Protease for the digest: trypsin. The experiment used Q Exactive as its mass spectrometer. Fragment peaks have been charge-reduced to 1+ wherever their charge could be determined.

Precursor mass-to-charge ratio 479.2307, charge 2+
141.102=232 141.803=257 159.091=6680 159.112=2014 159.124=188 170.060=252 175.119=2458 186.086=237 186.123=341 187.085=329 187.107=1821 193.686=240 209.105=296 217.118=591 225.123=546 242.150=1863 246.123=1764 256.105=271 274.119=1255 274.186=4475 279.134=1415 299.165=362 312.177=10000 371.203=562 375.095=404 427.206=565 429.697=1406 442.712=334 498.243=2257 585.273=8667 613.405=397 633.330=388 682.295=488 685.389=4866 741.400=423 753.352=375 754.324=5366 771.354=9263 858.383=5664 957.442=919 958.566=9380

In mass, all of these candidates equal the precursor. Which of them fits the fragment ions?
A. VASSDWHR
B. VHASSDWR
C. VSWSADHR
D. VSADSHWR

C

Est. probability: 0.99
Interpreted peaks:
m/z 159.091: imm. W
m/z 159.112: a2+
m/z 175.119: y1+
m/z 187.107: b2+
m/z 246.123: int. SW-CO
m/z 256.105: int. SW-H2O
m/z 274.119: int. SW
m/z 312.177: y2+
m/z 427.206: y3+
m/z 429.697: y7++
m/z 498.243: y4+
m/z 585.273: y5+
m/z 754.324: y6-NH3+
m/z 771.354: y6+
m/z 858.383: y7+